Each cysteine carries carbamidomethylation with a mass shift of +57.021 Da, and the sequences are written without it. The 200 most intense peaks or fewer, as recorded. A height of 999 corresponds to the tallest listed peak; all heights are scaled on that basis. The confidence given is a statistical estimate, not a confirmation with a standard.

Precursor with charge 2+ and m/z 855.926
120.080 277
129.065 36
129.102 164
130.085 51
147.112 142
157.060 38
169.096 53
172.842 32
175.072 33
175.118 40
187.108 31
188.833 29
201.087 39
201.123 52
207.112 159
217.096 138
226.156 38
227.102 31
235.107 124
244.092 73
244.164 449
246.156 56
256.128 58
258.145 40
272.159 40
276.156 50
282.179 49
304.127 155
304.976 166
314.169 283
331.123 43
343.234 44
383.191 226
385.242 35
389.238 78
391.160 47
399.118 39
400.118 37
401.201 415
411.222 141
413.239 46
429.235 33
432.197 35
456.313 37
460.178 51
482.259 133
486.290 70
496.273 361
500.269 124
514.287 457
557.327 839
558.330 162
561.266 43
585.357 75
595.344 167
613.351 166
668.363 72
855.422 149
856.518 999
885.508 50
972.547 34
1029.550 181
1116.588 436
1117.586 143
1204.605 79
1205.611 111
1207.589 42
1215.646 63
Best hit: FSSSSVSGSSLQPALEK [0.99]
Modified residues: none
Monoisotopic mass: 1709.8472 Da
Explained intensity: 42%
Bond coverage: 10 of 16
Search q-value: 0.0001
Organism: Mus musculus
Residues whose order the peaks leave open: F1-S2, S10-Q12, P13-A14
Identified fragments: 120.080: imm F | 129.102: y1-18 | 130.085: y1-17 | 147.112: y1 | 207.112: a2 | 217.096: b2-18 | 235.107: b2 | 258.145: y2-18 | 276.156: y2 | 282.179: PAL internal | 304.127: b3-18 | 314.169: ALE internal | 389.238: y3 | 391.160: b4-18 | 411.222: PALE internal | 557.327: y5 | 558.330: y5 iso1 | 668.363: y6-17 | 885.508: y8 | 972.547: y9 | 1029.550: y10 | 1116.588: y11 | 1117.586: y11 iso1 | 1215.646: y12

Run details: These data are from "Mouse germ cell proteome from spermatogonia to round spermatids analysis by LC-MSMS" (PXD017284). The sample was taken from Mus musculus. Sample details: material: male germ cells; fraction: fraction 3. Protein digestion was performed with trypsin. Fragmentation was carried out by HCD, with Q Exactive HF as the instrument.